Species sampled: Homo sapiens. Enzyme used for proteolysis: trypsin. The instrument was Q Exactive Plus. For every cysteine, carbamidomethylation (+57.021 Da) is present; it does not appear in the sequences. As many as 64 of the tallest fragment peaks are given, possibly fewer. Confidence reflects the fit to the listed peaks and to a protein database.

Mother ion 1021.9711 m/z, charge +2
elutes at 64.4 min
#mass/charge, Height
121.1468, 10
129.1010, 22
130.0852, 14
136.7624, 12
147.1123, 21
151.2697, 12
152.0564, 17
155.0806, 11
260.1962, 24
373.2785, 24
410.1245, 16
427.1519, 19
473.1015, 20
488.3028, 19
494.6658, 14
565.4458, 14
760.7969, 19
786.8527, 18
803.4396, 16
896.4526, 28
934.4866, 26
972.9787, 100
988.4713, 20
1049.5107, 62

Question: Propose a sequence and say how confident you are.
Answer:
  S[Phospho]NENLDKIDMSLDDIIK (firm, 99%)

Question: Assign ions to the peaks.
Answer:
129.10  y1-18
130.09  y1-17
147.11  y1
260.20  y2
373.28  y3
427.15  b4-98
488.30  y4
786.85  b14-98^2
803.44  y7
896.45  b8-98
934.49  y8
972.98  p-98^2
1049.51  y9

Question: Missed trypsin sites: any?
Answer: Cleavage was missed after K7, for a total of 1.

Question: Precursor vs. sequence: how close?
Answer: Calc. m/z 1021.9712, error -0.1 ppm.